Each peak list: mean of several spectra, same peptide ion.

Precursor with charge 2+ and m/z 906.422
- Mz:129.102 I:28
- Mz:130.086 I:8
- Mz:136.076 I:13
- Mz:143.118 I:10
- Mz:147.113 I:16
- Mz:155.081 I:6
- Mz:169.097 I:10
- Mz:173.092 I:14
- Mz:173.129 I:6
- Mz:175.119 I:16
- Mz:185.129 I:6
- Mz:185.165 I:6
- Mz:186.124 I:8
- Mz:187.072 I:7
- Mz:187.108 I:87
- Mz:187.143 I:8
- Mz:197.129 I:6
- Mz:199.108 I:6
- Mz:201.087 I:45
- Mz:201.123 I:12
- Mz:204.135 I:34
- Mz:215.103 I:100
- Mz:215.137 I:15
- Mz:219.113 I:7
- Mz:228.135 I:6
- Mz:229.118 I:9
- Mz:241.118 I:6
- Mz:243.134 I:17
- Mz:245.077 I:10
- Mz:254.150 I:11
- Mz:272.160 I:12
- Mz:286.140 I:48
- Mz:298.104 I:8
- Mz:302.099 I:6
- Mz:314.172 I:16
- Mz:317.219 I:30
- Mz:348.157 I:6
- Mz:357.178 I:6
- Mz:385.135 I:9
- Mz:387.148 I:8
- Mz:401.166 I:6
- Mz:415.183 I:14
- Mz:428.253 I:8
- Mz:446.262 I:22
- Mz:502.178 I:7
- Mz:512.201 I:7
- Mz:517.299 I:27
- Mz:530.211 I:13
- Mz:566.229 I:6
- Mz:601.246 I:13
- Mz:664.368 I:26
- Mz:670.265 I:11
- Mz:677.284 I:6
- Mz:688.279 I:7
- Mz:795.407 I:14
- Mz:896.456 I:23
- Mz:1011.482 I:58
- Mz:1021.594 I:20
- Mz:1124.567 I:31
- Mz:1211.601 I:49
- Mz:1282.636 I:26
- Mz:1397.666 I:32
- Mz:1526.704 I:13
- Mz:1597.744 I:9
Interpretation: DVAEDASIDTMFAELGK
Certainty: secure
Also possible: nothing close
Monoisotopic mass: 1810.8295 Da; Matched intensity: 85%; Protein match: Enoyl-[acyl-carrier-protein] reductase [NADH] FabI (fabI, P0AEK4); Protein's organism: Escherichia coli
Peak assignments:
| m/z | ion |
|---|---|
| 147.113 | y1 |
| 204.135 | y2 |
| 317.219 | y3 |
| 446.262 | y4 |
| 517.299 | y5 |
| 664.368 | y6 |
| 795.407 | y7 |
| 896.456 | y8 |
| 1011.482 | y9 |
| 1124.567 | y10 |
| 1211.601 | y11 |
| 1282.636 | y12 |
| 1397.666 | y13 |
| 1526.704 | y14 |
| 1597.744 | y15 |
| 215.103 | b2 |
| 286.140 | b3 |
| 415.183 | b4 |
| 530.211 | b5 |
| 601.246 | b6 |
| 688.279 | b7 |
| 129.102 | y1-H2O |
| 130.086 | y1-NH3 |
| 186.124 | y2-H2O |
| 428.253 | y4-H2O |
| 512.201 | b5-H2O |
| 670.265 | b7-H2O |
| 187.108 | a2 |
| 173.092 | int(AE-CO) |
| 173.129 | int(SI-CO) |
| 187.072 | int(DA) |
| 201.087 | int(AE) |
| 201.123 | int(SI) |
| 215.137 | int(EL-CO) |
| 219.113 | int(FA) |
| 229.118 | int(ID) |
| 243.134 | int(EL) |
| 245.077 | int(ED) |
| 254.150 | int(ASI-H2O) |
| 272.160 | int(ASI) |
| 314.172 | int(AEL) |
| 348.157 | int(FAE) |
| 387.148 | int(AEDA) |

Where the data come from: Species sampled: Escherichia coli. Fragmentation used: HCD.